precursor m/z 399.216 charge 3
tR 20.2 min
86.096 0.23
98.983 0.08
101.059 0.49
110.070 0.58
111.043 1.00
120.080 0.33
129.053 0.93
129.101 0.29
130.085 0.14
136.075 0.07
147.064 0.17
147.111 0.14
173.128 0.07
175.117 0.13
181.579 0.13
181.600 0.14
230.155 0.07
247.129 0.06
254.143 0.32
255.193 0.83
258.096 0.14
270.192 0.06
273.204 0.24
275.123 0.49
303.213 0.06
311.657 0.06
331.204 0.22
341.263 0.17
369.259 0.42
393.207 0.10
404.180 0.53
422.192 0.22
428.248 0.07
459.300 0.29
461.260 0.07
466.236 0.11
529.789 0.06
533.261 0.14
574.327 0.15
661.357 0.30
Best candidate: HHFISDGVRK (0.99)
Mods: none
Molecular formula: C53H82N18O14
Calculated mass: 1194.6258 Da
Matched intensity: 41%
Backbone bonds with an ion: 8 of 9
Species: Homo sapiens
Residues the ladder does not order: G7-V8
Ion assignments:
- 86.096: immonium L/I
- 110.070: immonium H
- 120.080: immonium F
- 129.101: y1-H2O
- 130.085: y1-NH3
- 147.111: y1
- 230.155: y4(2+)
- 247.129: a2
- 275.123: b2
- 303.213: y2
- 311.657: b5(2+)
- 393.207: precursor-H2O(3+)
- 404.180: b3-H2O
- 422.192: b3
- 459.300: y4
- 461.260: y8(2+)
- 529.789: y9(2+)
- 574.327: y5
- 661.357: y6

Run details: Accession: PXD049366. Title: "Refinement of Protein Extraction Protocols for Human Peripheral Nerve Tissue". Source species: Homo sapiens. Experimental condition: material: sural nerve tissue, fresh frozen; extract: RIPA buffer then 8 M urea, Bullet Blender; dose: 4700 µg tissue. The digesting enzyme was trypsin. Recorded with HCD fragmentation (instrument: Orbitrap Eclipse).